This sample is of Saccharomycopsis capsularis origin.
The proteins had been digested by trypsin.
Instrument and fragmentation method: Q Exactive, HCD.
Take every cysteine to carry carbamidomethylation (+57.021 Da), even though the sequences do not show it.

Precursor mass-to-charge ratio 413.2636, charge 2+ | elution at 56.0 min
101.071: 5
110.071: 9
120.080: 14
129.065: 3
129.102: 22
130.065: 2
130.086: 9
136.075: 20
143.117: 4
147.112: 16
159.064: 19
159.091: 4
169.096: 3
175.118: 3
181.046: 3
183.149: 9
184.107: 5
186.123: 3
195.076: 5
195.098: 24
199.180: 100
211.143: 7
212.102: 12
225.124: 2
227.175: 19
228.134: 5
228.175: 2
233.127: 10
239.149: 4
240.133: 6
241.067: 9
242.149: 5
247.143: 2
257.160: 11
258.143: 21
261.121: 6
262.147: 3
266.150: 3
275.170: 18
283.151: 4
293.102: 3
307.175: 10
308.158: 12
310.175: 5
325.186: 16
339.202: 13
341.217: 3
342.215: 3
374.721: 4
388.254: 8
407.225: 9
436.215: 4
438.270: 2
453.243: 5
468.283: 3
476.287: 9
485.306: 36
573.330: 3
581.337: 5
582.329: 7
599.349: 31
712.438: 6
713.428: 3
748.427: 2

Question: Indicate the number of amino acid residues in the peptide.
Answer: The peptide has 7 residues.

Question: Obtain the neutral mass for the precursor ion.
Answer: Result 824.513 Da; calc: (m/z − 1.00728) × 2.

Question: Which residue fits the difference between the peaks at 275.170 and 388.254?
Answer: With a residue mass of 113.084, leucine or isoleucine (L/I) matches the gap of 113.084.

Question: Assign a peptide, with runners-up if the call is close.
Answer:
* LINPLQK: 85%
* IINPIQK: 15%
Leucine and isoleucine cannot be told apart here.

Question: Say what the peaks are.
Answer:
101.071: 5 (imm. Q)
110.071: 9 (unknown)
120.080: 14 (unknown)
129.065: 3 (unknown)
129.102: 22 (y1-H2O)
130.065: 2 (unknown)
130.086: 9 (y1-NH3)
136.075: 20 (unknown)
143.117: 4 (unknown)
147.112: 16 (y1)
159.064: 19 (unknown)
159.091: 4 (unknown)
169.096: 3 (unknown)
175.118: 3 (unknown)
181.046: 3 (unknown)
183.149: 9 (int PL-CO)
184.107: 5 (int NP-CO)
186.123: 3 (unknown)
195.076: 5 (unknown)
195.098: 24 (unknown)
199.180: 100 (a2)
211.143: 7 (int PL)
212.102: 12 (int NP)
225.124: 2 (unknown)
227.175: 19 (b2)
228.134: 5 (int IN)
228.175: 2 (unknown)
233.127: 10 (unknown)
239.149: 4 (unknown)
240.133: 6 (unknown)
241.067: 9 (unknown)
242.149: 5 (int LQ)
247.143: 2 (unknown)
257.160: 11 (y2-H2O)
258.143: 21 (y2-NH3)
261.121: 6 (unknown)
262.147: 3 (unknown)
266.150: 3 (unknown)
275.170: 18 (y2)
283.151: 4 (unknown)
293.102: 3 (unknown)
307.175: 10 (unknown)
308.158: 12 (unknown)
310.175: 5 (unknown)
325.186: 16 (int INP)
339.202: 13 (int PLQ)
341.217: 3 (b3)
342.215: 3 (unknown)
374.721: 4 (unknown)
388.254: 8 (y3)
407.225: 9 (unknown)
436.215: 4 (unknown)
438.270: 2 (b4)
453.243: 5 (int NPLQ)
468.283: 3 (y4-NH3)
476.287: 9 (unknown)
485.306: 36 (y4)
573.330: 3 (unknown)
581.337: 5 (unknown)
582.329: 7 (unknown)
599.349: 31 (y5)
712.438: 6 (y6)
713.428: 3 (unknown)
748.427: 2 (unknown)

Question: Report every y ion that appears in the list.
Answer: y1, y2, y3, y4, y5 and y6.